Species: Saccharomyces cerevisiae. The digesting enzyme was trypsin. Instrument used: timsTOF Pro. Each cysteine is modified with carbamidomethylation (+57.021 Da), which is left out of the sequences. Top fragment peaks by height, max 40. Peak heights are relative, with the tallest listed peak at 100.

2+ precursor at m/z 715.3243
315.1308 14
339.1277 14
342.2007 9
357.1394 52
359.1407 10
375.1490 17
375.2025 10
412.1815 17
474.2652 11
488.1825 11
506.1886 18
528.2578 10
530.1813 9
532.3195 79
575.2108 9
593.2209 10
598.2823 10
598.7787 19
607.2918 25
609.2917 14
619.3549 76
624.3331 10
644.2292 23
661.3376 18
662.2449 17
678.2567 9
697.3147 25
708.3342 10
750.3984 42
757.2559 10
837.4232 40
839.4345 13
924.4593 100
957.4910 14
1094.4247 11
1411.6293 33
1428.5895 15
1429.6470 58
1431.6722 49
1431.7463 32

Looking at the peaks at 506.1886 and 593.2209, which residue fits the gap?
The match is serine (S): gap 87.0323, residue mass 87.0320.

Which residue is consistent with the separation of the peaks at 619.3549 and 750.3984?
The gap equals 131.0435 and corresponds to methionine (M), which has a residue mass of 131.0405.

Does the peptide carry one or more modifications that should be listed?
No reportable modification.

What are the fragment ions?
357.14 -> b4-H2O; 375.15 -> b4; 488.18 -> b5-H2O; 506.19 -> b5; 528.26 -> y9 2+; 532.32 -> y4; 575.21 -> b6-H2O; 593.22 -> b6; 598.28 -> y11-H2O 2+; 598.78 -> y11-NH3 2+; 607.29 -> y11 2+; 619.35 -> y5; 662.24 -> b7-H2O; 750.40 -> y6; 837.42 -> y7; 924.46 -> y8; 1429.65 -> p

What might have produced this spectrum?
ESTGMSSMSPFLR, high

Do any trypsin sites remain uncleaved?
It has none.

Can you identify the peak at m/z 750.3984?
It is y6 at m/z 750.3984: the last 6 residues (MSPFLR), charge 1+.